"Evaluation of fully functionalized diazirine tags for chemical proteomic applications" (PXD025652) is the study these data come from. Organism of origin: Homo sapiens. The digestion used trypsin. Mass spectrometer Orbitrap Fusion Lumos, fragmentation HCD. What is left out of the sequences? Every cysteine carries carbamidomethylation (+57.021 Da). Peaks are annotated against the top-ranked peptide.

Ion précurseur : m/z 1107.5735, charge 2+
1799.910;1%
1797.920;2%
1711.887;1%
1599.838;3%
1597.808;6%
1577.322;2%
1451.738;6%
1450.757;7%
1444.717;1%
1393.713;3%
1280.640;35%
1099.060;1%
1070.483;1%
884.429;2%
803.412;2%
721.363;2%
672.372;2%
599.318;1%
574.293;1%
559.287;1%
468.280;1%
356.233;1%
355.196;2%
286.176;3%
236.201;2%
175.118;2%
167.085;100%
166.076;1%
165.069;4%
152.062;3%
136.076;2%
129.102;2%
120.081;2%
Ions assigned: 1280.640 (y10); 1450.757 (y12); 1597.808 (y13); 1393.713 (y11); 286.176 (b3); 803.412 (b8-H2O); 1797.920 (y15); 884.429 (y7); 120.081 (imm F); 136.076 (imm Y); 721.363 (y6); 175.118 (y1); 599.318 (b6-H2O); 574.293 (y5); 1099.060 (parent-NH3²⁺)
Leading candidate: TALMSLFGIPLWYFSQSPR (prob. 0.99)
Mods: none
Calculated monoisotopic mass: 2213.1343 Da
Error: -0.9 ppm
Matched intensity: 34%
Protein: SUN domain-containing protein 1 (SUN1, O94901)
Position in protein: 638-656
Observed mass: 2213.132 Da